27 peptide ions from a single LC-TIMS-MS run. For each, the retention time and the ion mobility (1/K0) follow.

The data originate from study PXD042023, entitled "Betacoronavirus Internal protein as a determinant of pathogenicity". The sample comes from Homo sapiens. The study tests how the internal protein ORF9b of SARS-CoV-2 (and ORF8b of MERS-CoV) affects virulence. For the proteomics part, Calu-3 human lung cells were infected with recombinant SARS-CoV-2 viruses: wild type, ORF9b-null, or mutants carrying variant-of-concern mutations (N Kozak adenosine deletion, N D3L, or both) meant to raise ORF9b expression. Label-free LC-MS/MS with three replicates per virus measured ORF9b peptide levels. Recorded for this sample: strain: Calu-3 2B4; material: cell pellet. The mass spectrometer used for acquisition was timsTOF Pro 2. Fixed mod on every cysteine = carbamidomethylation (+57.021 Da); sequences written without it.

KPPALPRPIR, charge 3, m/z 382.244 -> 1/K0 0.767, RT 49.2 min
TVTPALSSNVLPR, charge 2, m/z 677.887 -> 1/K0 0.967, RT 44.1 min
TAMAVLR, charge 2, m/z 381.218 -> 1/K0 0.736, RT 40.6 min
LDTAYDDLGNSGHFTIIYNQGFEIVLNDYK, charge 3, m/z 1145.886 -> 1/K0 1.127, RT 55.4 min
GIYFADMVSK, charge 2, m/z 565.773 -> 1/K0 0.882, RT 47.0 min
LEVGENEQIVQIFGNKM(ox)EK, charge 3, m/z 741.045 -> 1/K0 0.913, RT 50.3 min
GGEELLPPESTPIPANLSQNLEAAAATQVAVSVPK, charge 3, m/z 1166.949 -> 1/K0 1.291, RT 53.8 min
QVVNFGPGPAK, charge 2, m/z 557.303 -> 1/K0 0.866, RT 39.8 min
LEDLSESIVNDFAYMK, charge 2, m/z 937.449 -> 1/K0 1.173, RT 53.2 min
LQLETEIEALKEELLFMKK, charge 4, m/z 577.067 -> 1/K0 0.845, RT 57.9 min
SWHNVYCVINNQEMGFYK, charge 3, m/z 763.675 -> 1/K0 0.915, RT 51.7 min
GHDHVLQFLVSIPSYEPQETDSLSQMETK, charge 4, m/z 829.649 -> 1/K0 0.928, RT 55.9 min
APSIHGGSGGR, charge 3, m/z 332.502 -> 1/K0 0.695, RT 37.6 min
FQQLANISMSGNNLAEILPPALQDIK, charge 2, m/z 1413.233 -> 1/K0 1.406, RT 56.2 min
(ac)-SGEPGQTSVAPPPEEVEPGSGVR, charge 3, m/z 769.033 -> 1/K0 0.912, RT 36.4 min
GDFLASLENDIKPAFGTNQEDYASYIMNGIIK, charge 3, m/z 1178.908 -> 1/K0 1.200, RT 58.0 min
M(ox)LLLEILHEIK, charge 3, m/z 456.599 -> 1/K0 0.787, RT 56.8 min
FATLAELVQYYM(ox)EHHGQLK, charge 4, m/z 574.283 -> 1/K0 0.839, RT 56.8 min
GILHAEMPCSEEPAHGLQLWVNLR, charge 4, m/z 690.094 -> 1/K0 0.937, RT 55.6 min
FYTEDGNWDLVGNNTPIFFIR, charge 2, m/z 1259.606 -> 1/K0 1.304, RT 56.2 min
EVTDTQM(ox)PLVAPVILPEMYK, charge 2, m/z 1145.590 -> 1/K0 1.254, RT 52.4 min
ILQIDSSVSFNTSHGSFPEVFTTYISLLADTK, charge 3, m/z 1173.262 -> 1/K0 1.190, RT 58.3 min
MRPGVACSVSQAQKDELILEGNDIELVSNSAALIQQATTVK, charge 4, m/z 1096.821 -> 1/K0 1.120, RT 57.7 min
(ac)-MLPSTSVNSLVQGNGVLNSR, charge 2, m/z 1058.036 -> 1/K0 1.280, RT 51.1 min
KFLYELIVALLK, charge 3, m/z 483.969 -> 1/K0 0.791, RT 58.4 min
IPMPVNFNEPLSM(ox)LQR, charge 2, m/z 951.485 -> 1/K0 1.141, RT 51.3 min
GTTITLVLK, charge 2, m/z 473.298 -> 1/K0 0.832, RT 45.7 min